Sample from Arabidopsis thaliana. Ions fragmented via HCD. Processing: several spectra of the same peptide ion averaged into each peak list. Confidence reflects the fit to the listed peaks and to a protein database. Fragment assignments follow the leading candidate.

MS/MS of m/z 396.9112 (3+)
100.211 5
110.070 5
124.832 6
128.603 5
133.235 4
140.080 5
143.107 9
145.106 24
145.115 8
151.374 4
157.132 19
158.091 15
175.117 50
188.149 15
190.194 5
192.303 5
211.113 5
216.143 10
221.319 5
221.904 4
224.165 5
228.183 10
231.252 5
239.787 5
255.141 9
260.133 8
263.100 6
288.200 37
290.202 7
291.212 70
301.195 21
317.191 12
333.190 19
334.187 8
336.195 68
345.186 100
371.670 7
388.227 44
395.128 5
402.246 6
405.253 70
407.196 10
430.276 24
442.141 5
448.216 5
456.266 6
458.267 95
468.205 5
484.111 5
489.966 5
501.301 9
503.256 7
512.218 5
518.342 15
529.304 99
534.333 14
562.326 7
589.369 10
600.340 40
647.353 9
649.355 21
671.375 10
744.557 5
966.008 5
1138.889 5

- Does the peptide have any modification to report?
  Yes. Modification entry: an iTRAQ 4-plex tag on the N-terminus and an iTRAQ 4-plex tag on K9.

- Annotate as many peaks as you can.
  291.21 (y1) | 405.25 (y2) | 589.37 (y4) | 216.14 (b1) | 345.19 (b2) | 458.27 (b3) | 529.30 (b4) | 600.34 (b5) | 671.38 (b6) | 388.23 (y2-NH3) | 188.15 (a1) | 317.19 (a2) | 430.28 (a3) | 145.11 (tag ion)

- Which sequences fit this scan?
  [+144.1021]-AEIAAALNK[+144.1021] (very high)

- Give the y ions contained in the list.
  y1, y2 and y4.